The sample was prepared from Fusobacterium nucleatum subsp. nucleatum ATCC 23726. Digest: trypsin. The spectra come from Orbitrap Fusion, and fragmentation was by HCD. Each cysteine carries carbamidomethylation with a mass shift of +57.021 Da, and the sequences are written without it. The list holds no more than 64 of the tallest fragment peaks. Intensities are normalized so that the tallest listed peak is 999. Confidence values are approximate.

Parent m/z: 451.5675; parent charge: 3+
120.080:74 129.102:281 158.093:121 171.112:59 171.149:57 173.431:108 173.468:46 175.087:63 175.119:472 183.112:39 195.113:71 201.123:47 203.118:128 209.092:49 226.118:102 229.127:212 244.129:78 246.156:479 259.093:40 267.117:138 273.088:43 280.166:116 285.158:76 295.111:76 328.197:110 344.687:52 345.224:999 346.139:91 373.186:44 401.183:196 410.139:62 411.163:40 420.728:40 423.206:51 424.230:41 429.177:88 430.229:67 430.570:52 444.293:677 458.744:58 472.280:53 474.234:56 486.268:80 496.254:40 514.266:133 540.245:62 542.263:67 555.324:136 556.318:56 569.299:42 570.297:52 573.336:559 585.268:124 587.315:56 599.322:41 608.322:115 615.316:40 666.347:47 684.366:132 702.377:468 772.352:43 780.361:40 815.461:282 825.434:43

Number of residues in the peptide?
A total of 11 residues.

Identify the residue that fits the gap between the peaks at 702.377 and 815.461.
Taking the difference yields 113.084, in agreement with leucine or isoleucine (L/I), residue mass 113.084.

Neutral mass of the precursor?
Evaluating 3 × (m/z − 1.00728) gives 1351.681 Da.

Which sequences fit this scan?
M[Oxidation]FDKLEEVVAR [firm]

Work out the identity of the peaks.
immonium F: 120.08
y1-NH3: 158.09
int VA: 171.11
y1: 175.12
y2-NH3: 229.13
int DK: 244.13
y2: 246.16
int EE: 259.09
a2: 267.12
b2: 295.11
y3-NH3: 328.20
y3: 345.22
b3-CH4SO: 346.14
b3: 410.14
y4: 444.29
y8^2+: 472.28
b4-CH4SO: 474.23
y5-H2O: 555.32
y5: 573.34
b5-CH4SO: 587.32
y6-H2O: 684.37
y6: 702.38
b6: 780.36
y7: 815.46

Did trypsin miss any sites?
The chain stayed uncut after K4, which makes 1.

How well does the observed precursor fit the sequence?
m/z calculated: 451.5675. Resulting error: +0.1 ppm.